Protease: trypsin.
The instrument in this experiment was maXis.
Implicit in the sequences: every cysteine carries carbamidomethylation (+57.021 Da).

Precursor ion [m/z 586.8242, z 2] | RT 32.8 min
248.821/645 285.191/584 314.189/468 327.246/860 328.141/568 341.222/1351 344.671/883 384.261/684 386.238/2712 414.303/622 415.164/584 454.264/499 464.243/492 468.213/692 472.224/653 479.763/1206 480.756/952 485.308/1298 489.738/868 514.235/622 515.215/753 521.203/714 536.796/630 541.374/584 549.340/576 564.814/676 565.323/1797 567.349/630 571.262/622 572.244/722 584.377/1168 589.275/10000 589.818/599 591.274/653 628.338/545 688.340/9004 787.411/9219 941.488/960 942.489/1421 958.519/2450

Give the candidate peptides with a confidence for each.
TLK(carb)VVPEGMR (90%)

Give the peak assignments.
internal LK(carb) 285.19
b6^2 341.22
y6^2 344.67
internal LK(carb)V 384.26
b3 386.24
internal PEGM 415.16
y8^2 479.76
b4 485.31
b5-17 567.35
y5-18 571.26
y5-17 572.24
b5 584.38
y5 589.28
y6 688.34
y7 787.41
y8-17 941.49
y8 958.52

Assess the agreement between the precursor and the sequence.
The calculated value is m/z 586.8264, and the resulting error is -3.8 ppm.